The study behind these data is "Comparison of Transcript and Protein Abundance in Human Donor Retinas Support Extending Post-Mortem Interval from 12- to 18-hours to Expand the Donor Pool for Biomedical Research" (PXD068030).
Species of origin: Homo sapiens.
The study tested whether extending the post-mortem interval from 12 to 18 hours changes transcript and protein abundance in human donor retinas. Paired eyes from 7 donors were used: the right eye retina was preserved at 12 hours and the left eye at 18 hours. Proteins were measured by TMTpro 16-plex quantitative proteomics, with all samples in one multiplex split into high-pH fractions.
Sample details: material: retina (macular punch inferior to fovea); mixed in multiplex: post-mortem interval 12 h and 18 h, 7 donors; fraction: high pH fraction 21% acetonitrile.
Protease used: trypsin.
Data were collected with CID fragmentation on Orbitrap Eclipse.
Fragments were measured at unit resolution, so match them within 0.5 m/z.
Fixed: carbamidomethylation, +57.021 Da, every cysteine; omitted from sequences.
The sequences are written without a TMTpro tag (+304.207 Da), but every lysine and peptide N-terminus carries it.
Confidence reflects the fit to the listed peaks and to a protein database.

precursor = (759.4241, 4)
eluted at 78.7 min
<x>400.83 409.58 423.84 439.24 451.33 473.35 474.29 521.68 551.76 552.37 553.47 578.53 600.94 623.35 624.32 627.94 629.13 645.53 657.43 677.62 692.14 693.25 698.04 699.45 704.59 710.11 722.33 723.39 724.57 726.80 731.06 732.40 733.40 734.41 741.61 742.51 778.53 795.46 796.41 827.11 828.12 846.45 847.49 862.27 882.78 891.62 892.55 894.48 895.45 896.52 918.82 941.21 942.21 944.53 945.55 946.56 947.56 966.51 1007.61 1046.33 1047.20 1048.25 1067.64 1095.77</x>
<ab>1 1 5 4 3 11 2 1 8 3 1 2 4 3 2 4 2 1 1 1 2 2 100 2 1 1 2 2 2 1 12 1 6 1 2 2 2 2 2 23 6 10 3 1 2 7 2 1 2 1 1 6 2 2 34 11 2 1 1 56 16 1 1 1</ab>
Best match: QQNGIVPIVEPEILPDGDHDLK
Confidence: almost certain
Modifications: only the fixed ones; Formula: C123[13C]14H222N30[15N]4O42; Calculated mass: 3033.6632 Da; Precursor error: +1.3 ppm; Intensity explained: 56%; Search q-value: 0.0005; Observed mass: 3033.667 Da; Termini: one end was not made by the enzyme; Order not shown by the fragments: Q1-I5, P7-I8, P11-L14, D16-L21
Peak labels:
- 451.33: y1
- 552.37: y7 2+
- 600.94: y8 2+
- 827.11: y12 2+
- 551.76: y12 3+
- 891.62: y13 2+
- 941.21: y14 2+
- 1046.33: y16 2+
- 698.04: y16 3+
- 731.06: y17 3+
- 944.53: b6